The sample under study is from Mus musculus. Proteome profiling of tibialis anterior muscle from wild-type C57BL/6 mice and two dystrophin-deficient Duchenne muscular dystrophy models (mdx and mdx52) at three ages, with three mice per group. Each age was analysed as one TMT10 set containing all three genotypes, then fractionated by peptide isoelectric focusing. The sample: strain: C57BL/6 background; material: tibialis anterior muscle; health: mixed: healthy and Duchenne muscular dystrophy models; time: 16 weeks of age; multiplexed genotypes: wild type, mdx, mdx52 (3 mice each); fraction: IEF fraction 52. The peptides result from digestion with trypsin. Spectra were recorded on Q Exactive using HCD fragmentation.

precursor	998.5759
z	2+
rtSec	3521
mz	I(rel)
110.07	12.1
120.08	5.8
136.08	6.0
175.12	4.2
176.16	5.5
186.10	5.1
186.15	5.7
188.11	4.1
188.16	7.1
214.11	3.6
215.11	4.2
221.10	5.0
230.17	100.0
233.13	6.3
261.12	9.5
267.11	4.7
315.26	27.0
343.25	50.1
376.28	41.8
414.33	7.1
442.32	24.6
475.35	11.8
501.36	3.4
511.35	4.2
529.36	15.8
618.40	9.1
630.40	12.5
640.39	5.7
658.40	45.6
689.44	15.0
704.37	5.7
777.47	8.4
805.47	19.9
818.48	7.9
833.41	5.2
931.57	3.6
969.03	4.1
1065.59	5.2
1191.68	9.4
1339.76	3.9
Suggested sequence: [+229.1629]-LVSEFPYIEAE[+14.0157]VK[+229.1629]
Assignment confidence: strong, 90%
Modified residues: a TMT 6/10/11-plex tag on the N-terminus, methylation on E11 and a TMT 6/10/11-plex tag on K13
Calculated monoisotopic mass: 1995.1334 Da
Bonds covered: 11 of 12
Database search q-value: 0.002
Organism: Mus musculus
Residues the ladder does not order: P6-Y7
Assigned peaks:
whole tag	230.17
b1	343.25
b4	658.40
y1	376.28
a1	315.26
b2	442.32
b5	805.47
b3	529.36
y4	689.44
a4	630.40
y2	475.35
internal PY	261.12
y8	1191.68
y3	618.40
a5	777.47
y5	818.48
a2	414.33
internal PY-CO	233.13
immonium Y	136.08
immonium F	120.08
b4-H2O	640.39
b7	1065.59
b3-H2O	511.35
y6	931.57
a3	501.36